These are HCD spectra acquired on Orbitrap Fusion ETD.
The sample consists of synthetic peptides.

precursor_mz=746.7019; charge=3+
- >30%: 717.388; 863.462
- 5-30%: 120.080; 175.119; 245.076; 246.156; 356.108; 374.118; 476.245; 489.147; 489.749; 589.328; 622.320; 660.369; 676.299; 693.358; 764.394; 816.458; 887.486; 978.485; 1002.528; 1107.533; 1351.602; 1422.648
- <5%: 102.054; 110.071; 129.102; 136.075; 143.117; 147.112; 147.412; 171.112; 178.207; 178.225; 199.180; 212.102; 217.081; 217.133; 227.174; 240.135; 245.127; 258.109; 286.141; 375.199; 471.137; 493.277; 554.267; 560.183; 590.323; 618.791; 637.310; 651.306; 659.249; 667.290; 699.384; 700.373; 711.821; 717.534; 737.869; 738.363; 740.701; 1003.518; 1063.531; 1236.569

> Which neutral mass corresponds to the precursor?
Taking the proton mass 1.00728 off the m/z and then multiplying by 3 gives 2237.084 Da.

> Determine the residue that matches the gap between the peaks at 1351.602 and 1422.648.
The match is alanine (A): gap 71.046, residue mass 71.037.

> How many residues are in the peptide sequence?
Its length is 21 residues.

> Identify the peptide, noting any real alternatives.
LLEHEAAVDEEDAVGALTEAR
Probability correct: 0.99

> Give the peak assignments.
175.119	y1
246.156	y2
375.199	y3
476.245	y4
589.328	y5
660.369	y6
717.388	y7
816.458	y8
887.486	y9
1002.528	y10
227.174	b2
493.277	b4
622.320	b5
693.358	b6
764.394	b7
863.462	b8
978.485	b9
489.749	b9++
1107.533	b10
554.267	b10++
1236.569	b11
618.791	b11++
1351.602	b12
676.299	b12++
1422.648	b13
711.821	b13++
699.384	y7-H2O
700.373	y7-NH3
667.290	b12-H2O++
199.180	a2
740.701	prec-H2O+++
143.117	int. AV-CO
171.112	int. AV
217.081	int. DE-CO
245.076	int. DE
286.141	int. AVD
356.108	int. DEE-H2O
374.118	int. DEE
489.147	int. DEED
102.054	Imm-E
110.071	Imm-H
590.323	y5 M+1
1003.518	y10 M+1

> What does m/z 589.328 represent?
m/z 589.328 corresponds to y5, i.e. the last 5 residues (LTEAR), charge 1+.

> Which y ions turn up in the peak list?
y1, y2, y3, y4, y5, y6, y7, y8, y9 and y10.

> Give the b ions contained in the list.
b2, b4, b5, b6, b7, b8, b9, b10, b11, b12 and b13.